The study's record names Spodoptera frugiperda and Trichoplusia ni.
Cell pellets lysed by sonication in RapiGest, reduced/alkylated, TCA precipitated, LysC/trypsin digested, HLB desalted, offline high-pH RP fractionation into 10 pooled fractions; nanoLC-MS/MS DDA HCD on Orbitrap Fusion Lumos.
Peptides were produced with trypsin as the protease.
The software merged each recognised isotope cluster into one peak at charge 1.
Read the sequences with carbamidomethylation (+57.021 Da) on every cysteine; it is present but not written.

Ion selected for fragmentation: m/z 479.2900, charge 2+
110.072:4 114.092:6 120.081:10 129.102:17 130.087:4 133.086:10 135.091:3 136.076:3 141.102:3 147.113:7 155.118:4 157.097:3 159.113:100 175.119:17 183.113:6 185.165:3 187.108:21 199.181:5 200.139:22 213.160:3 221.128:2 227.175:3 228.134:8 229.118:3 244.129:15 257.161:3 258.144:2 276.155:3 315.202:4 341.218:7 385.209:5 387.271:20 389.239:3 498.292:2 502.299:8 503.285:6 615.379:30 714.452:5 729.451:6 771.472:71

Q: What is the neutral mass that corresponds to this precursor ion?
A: Multiplying (m/z − 1.00728) by 2 gives a neutral mass of 956.565 Da.

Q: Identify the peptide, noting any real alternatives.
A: {"SVGVIDLVR": 0.99}

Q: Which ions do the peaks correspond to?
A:
159.11	a2
771.47	y7
615.38	y5
187.11	b2
387.27	y3
175.12	y1
129.10	VG-CO internal
244.13	b3
502.30	y4
385.21	GVID internal
714.45	y6
229.12	ID internal
185.17	VI-CO internal
157.10	VG internal
257.16	y2-NH3
213.16	VI internal

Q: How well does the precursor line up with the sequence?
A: Error 0.0 ppm vs. calculated m/z 479.2900.

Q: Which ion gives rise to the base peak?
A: The peak at m/z 159.113 is the ion a2, which here means the first 2 residues (SV), charge 1+, minus CO.

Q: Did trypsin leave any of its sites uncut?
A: It has none.

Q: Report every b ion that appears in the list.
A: b2 and b3.